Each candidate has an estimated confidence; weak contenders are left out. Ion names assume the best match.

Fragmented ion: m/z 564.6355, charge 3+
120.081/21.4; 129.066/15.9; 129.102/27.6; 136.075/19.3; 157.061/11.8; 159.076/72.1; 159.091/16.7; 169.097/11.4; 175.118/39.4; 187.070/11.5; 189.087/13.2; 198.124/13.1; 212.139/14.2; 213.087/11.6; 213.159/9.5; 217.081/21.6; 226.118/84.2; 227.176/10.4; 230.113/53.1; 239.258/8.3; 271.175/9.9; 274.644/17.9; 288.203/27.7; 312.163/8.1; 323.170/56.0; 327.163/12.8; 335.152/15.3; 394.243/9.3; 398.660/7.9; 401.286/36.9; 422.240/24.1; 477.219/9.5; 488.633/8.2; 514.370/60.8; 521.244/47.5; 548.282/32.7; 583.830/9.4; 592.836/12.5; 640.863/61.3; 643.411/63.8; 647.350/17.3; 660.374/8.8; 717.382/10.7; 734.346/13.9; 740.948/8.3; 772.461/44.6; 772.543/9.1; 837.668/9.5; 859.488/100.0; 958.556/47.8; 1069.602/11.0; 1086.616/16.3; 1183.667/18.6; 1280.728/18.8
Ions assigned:
175.118	y1 +R
288.203	y2 +I
401.286	y3 +L
514.370	y4 +L
643.411	y5 +E
772.461	y6 +E
859.488	y7 +S
958.556	y8 +V
1086.616	y9 +Q
1183.667	y10 +P
1280.728	y11 +P
640.863	y11(2+)
187.070	b2 +DA
734.346	b7
271.175	y2-17
159.076	a2
169.097	int. AP
189.087	int. SE-28
198.124	int. PQ-28
217.081	int. SE
226.118	int. PQ
227.176	int. LL
323.170	int. PQP
422.240	int. PPQV
548.282	int. PQPPQ
647.350	int. PQPPQV
Plausible peptides:
1. DAPQPPQVSEELLIR [confident, 99%]
Modifications: none; Chemical formula: C74H122N20O25; Calculated mass: 1690.8890 Da; Intensity explained: 69%; Bond coverage: 12 of 14; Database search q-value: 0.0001; Neutral mass: 1690.885 Da

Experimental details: Taxonomy: Marchantia polymorpha. Proteolytic enzyme: trypsin. Instrument: Orbitrap Exploris 480 (fragmentation by HCD).